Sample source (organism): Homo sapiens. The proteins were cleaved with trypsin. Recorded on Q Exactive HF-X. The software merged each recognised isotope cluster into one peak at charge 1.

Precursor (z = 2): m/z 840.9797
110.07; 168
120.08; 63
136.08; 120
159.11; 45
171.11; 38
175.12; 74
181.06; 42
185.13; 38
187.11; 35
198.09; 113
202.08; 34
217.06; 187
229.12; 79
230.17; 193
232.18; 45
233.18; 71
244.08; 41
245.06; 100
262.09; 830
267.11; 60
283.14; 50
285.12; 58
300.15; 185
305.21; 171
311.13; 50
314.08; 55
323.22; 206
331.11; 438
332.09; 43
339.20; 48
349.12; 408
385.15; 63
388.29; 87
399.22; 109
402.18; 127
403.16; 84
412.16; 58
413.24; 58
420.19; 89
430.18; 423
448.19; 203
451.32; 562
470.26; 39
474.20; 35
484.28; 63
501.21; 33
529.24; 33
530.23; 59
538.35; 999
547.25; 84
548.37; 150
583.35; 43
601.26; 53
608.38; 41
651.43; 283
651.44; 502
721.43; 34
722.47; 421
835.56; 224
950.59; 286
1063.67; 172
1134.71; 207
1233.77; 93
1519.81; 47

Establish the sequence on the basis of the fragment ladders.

The 2+ precursor ion, m/z 840.9797, has neutral mass 1679.945 Da.

Series: y; read from: C-terminus; start: water plus a proton (19.018):
y1 451.32: +432.30 = K(+304.21)
y2 538.35: +87.03 = S
y3 651.44: +113.09 = L/I
y4 722.47: +71.03 = A
y5 835.56: +113.09 = L/I
y6 950.59: +115.03 = D
y7 1063.67: +113.08 = L/I
y8 1134.71: +71.04 = A
y9 1233.77: +99.06 = V
MH+ - last y ion: 447.18 = residues left unassigned

b-ion ladder, read starting at the N-terminus, from a single proton (1.007):
b2 262.09: +261.08 = a gap (could be C(+57.02) + T, or M(+15.99) + N, in either order)
b3 349.12: +87.03 = S
b4 448.19: +99.07 = V
b5 547.25: +99.06 = V

That gives {261.08}SVVALDLALSK(+304.21); these steps do not settle the rest. L is written for L/I.

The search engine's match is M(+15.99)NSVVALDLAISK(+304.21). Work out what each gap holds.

261.08: M(+15.99)N, 261.078 by calculation
Calculated mass 1679.945 Da; observed 1679.945 Da.

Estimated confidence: 0.99
Fragment assignments:
ion	m/z
y1	451.32
y2	538.35
y3	651.44
y4	722.47
y5	835.56
y6	950.59
y7	1063.67
y8	1134.71
y9	1233.77
b2	262.09
b3	349.12
b4	448.19
b5	547.25
y9-18^2+	608.38
b2-64	198.09
b2-18	244.08
b2-17	245.06
b3-64	285.12
b3-18	331.11
b3-17	332.09
b4-18	430.18
b5-18	529.24
b5-17	530.23
b6-17	601.26
a4	420.19
int. SV-28	159.11
int. VA	171.11
int. AL	185.13
int. SV	187.11
int. NS	202.08
int. LD	229.12
int. VALD	399.22
int. ALDL	413.24
cleaved tag	305.21